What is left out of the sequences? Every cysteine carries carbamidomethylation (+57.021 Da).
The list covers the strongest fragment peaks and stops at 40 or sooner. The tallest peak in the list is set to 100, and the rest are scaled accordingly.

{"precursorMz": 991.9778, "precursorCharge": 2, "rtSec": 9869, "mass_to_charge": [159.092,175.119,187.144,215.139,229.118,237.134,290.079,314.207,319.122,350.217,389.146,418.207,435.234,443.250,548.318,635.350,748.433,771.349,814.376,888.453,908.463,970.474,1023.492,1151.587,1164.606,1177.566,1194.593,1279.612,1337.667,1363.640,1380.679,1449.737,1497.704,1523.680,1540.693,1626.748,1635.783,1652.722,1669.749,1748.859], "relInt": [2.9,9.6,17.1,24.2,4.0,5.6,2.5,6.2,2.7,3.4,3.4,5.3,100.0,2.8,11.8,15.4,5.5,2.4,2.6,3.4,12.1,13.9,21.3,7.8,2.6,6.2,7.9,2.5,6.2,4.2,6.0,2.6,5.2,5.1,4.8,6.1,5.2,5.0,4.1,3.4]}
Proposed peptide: TLVECWK[+43.0058]DCLSIPYR, very high, 99%
Monoisotopic mass: 1981.9390 Da | Mass error: +1.0 ppm | Intensity explained: 81% | Backbone bonds with an ion: 12 of 14 | From protein: DNA-dependent protein kinase catalytic subunit (PRKDC, P78527) | Residues: 2240-2254 | Species: Homo sapiens | Measured neutral mass: 1981.941 Da | Order taken from the database: T1-L2, P13-Y14
Identified fragments:
* 175.119 = y1
* 435.234 = y3
* 548.318 = y4
* 635.350 = y5
* 748.433 = y6
* 908.463 = y7
* 1023.492 = y8
* 1194.593 = y9
* 1380.679 = y10
* 1540.693 = y11
* 1669.749 = y12
* 215.139 = b2
* 314.207 = b3
* 443.250 = b4
* 418.207 = y3-NH3
* 1177.566 = y9-NH3
* 1363.640 = y10-NH3
* 1523.680 = y11-NH3
* 1652.722 = y12-NH3
* 771.349 = b6-H2O
* 814.376 = b13-H2O++
* 187.144 = a2
* 229.118 = int. VE
* 290.079 = int. EC
* 389.146 = int. VEC
* 159.092 = Imm-W

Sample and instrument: The sample was sourced from Homo sapiens. Experimental condition: strain: LoVo. Enzyme used for proteolysis: trypsin. MS/MS fragmentation: HCD.